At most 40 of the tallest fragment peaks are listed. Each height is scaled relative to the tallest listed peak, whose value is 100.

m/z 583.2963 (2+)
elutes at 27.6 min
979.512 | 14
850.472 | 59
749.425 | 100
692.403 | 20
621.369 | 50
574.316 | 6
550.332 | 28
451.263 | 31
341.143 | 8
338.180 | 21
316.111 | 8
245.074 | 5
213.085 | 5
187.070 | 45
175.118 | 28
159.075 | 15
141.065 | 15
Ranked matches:
1. ADETGAAVLYR - confident
Formula: C50H80N14O18
Theoretical neutral mass: 1164.5775 Da
Precursor error: +0.5 ppm
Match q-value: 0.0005
Neutral mass: 1164.578 Da
Order not shown by the fragments: A1-D2
What each peak is: 175.118 (y1); 338.180 (y2); 451.263 (y3); 550.332 (y4); 621.369 (y5); 692.403 (y6); 749.425 (y7); 850.472 (y8); 979.512 (y9); 187.070 (b2); 316.111 (b3); 159.075 (a2); 245.074 (internal DE)

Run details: Sample conditions: organism: Homo sapiens; material: dental calculus (ancient). Proteins were digested with trypsin. Spectra from Q Exactive HF.